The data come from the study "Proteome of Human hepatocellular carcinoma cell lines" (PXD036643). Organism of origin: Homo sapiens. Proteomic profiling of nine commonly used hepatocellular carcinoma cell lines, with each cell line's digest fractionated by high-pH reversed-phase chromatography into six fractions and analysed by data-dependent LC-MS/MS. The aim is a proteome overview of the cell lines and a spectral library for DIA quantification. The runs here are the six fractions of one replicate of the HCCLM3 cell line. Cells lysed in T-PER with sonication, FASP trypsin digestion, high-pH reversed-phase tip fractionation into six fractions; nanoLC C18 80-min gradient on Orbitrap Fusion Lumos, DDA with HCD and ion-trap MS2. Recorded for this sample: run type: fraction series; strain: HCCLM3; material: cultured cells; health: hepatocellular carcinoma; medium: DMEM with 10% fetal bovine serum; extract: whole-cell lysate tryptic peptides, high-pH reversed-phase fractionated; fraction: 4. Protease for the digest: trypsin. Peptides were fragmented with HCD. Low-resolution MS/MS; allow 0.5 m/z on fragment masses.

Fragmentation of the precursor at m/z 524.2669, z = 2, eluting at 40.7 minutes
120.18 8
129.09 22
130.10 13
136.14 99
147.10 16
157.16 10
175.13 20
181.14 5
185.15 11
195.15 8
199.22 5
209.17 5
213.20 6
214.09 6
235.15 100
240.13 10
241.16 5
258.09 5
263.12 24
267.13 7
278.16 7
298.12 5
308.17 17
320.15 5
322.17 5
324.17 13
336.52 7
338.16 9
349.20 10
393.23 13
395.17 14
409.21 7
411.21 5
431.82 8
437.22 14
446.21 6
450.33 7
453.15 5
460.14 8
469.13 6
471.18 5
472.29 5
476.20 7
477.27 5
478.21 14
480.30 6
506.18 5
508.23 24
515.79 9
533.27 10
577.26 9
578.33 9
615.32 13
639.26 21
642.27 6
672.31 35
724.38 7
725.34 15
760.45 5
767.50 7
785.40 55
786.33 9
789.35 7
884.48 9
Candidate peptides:
  YVLGHEAMK, high
Modifications: none | Theoretical neutral mass: 1046.5219 Da | Error: -2.5 ppm | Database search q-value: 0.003 | Protein: Ubiquitin-like modifier-activating enzyme 1 (UBA1, P22314) | Residues: 60-68 | Observed mass: 1046.519 Da | Cleavage: one end was not made by the enzyme | Residues the ladder does not order: none
Identified fragments: 129.09 y1-H2O | 147.10 y1 | 235.15 a2 | 263.12 b2 | 278.16 y2 | 308.17 y5++ | 349.20 y3 | 393.23 y7++ | 478.21 y4 | 615.32 y5 | 672.31 y6 | 785.40 y7 | 786.33 y7 iso1 | 884.48 y8